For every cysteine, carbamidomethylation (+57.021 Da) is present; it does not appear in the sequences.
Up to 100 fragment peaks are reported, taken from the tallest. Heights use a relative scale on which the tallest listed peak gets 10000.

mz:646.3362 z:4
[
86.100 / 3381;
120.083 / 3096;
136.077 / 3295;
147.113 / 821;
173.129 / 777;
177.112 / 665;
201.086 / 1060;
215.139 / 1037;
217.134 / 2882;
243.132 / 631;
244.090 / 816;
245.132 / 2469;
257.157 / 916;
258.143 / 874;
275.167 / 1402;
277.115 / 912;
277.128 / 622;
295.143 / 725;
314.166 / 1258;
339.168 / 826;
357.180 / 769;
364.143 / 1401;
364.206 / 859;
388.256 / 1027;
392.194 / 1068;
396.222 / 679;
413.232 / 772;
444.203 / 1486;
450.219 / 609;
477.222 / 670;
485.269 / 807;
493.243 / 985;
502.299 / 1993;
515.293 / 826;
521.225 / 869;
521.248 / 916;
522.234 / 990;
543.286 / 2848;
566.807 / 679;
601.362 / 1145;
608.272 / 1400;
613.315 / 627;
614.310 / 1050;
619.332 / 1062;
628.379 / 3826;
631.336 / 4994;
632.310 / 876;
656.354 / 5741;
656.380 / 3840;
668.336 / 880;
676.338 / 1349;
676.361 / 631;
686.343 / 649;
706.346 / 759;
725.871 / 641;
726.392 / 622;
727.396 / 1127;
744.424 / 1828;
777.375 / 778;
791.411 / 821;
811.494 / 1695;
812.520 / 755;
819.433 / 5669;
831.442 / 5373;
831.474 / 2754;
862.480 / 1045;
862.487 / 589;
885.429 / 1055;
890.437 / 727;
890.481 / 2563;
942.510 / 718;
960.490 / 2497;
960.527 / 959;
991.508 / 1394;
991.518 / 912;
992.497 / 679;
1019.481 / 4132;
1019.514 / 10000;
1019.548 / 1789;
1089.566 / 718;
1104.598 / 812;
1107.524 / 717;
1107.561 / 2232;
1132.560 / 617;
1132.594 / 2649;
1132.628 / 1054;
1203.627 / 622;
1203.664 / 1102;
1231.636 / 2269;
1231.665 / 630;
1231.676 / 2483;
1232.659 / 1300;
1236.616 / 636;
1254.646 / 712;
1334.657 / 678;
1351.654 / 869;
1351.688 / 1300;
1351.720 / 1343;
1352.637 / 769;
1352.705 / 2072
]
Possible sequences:
1. LRESGIYAEIVPFFESIENIQK - 99%
PTMs: none | Matched intensity: 58% | Bond coverage: 17 of 21 | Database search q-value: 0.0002 | Precursor neutral mass: 2581.316 Da | Order not shown by the fragments: L1-G5
Identified fragments: 147.113 y1, 275.167 y2, 388.256 y3, 502.299 y4, 631.336 y5, 744.424 y6, 831.442 y7, 960.490 y8, 1107.561 y9, 1254.646 y10, 1351.688 y11, 676.338 y11 2+, 725.871 y12 2+, 543.286 b5, 656.380 b6, 819.433 b7, 890.481 b8, 1019.514 b9, 1132.594 b10, 566.807 b10 2+, 1231.665 b11, 258.143 y2-NH3, 485.269 y4-NH3, 614.310 y5-NH3, 727.396 y6-NH3, 364.206 y6-NH3 2+, 1089.566 y9-H2O, 1236.616 y10-H2O, 1334.657 y11-NH3, 656.354 b12-NH3 2+, 515.293 a5, 628.379 a6, 862.480 a8, 991.518 a9, 1104.598 a10, 1203.664 a11, 201.086 int AE, 215.139 int EI-CO, 243.132 int EI, 244.090 int EN, 295.143 int FF, 392.194 int PFF, 608.272 int PFFES, 120.083 immonium F, 136.077 immonium Y

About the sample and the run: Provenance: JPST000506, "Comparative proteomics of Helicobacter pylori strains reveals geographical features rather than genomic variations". Sample details: organism: Helicobacter pylori. Proteolysis was carried out with trypsin.